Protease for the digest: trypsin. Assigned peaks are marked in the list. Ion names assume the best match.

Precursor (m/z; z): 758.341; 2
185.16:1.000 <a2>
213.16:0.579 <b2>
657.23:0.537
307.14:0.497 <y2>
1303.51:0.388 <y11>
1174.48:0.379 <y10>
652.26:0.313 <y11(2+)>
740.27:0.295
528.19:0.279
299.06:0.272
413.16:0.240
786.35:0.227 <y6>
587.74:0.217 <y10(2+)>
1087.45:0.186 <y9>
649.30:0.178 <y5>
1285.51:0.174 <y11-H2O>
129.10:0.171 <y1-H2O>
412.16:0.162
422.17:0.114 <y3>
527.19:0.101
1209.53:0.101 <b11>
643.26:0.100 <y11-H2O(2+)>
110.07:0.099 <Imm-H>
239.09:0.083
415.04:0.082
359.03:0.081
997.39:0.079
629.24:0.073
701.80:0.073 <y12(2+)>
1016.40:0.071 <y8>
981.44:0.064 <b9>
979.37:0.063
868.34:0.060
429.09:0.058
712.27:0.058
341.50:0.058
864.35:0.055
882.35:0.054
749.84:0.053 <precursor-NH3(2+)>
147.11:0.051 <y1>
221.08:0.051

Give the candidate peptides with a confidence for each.
LVESADDHNIDC[Carbamidomethyl]K
ID confidence: 99%

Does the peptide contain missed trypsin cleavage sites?
No missed sites.

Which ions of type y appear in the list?
y1, y2, y3, y5, y6, y8, y9, y10, y11 and y12.

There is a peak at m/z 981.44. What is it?
Assignment for m/z 981.44: b9, i.e. the first 9 residues (LVESADDHN), charge 1+.

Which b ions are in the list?
b2, b9 and b11.